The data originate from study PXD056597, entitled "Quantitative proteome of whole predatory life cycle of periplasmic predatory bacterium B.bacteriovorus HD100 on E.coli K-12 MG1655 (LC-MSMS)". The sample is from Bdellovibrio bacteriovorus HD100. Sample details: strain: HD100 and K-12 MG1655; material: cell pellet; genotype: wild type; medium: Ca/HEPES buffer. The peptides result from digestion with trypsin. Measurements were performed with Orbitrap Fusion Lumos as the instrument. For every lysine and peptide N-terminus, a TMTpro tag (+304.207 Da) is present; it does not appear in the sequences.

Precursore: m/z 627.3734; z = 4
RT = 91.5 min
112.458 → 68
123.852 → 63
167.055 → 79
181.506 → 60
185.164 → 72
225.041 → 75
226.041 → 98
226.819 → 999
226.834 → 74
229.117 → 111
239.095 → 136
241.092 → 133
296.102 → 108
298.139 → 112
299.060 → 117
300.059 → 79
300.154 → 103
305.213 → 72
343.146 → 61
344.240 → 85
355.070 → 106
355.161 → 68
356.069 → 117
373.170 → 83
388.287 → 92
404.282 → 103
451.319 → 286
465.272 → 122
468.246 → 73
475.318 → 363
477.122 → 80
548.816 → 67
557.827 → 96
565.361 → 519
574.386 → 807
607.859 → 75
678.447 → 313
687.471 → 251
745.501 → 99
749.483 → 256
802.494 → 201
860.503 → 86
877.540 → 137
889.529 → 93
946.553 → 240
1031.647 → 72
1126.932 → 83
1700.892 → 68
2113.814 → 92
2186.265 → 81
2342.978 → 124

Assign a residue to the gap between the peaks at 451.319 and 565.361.
A residue mass of 114.043, that of asparagine (N), matches the observed gap of 114.042.

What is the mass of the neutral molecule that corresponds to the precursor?
Result 2505.464 Da; calc: (m/z − 1.00728) × 4.

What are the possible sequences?
1. VAVLDSGVSVGELVQALNK	0.99

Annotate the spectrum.
229.12: int(LD); 300.15: int(GEL); 305.21: intact tag; 373.17: int(LDSG); 404.28: b(1); 451.32: y(1); 475.32: b(2); 565.36: y(2); 574.39: b(3); 678.45: y(3); 687.47: b(4); 749.48: y(4); 802.49: b(5); 877.54: y(5); 889.53: b(6); 946.55: b(7)